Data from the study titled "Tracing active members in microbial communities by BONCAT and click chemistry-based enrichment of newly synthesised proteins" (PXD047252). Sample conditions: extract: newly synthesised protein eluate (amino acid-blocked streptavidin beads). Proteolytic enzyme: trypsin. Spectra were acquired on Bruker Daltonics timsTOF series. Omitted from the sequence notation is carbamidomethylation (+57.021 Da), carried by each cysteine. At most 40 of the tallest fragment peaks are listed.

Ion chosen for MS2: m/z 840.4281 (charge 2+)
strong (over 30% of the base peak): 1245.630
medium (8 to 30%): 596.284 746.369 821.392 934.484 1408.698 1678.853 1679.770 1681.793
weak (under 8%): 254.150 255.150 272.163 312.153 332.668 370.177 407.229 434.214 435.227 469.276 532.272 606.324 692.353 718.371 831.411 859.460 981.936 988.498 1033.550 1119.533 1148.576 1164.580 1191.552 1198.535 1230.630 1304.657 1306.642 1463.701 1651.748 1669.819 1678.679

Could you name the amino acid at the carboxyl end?
Lysine (K).

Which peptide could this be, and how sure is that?
1) GTIYPDVIESAASATGK, 99%

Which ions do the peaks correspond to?
692.353 = y8, 821.392 = y9, 934.484 = y10, 1033.550 = y11, 1148.576 = y12, 1245.630 = y13, 1408.698 = y14, 272.163 = b3, 435.227 = b4, 532.272 = b5, 746.369 = b7, 859.460 = b8, 988.498 = b9, 1304.657 = b13, 254.150 = b3-H2O, 407.229 = a4, 718.371 = a7, 831.411 = precursor-H2O²⁺, 312.153 = internal PDV

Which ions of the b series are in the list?
b3, b4, b5, b7, b8, b9 and b13.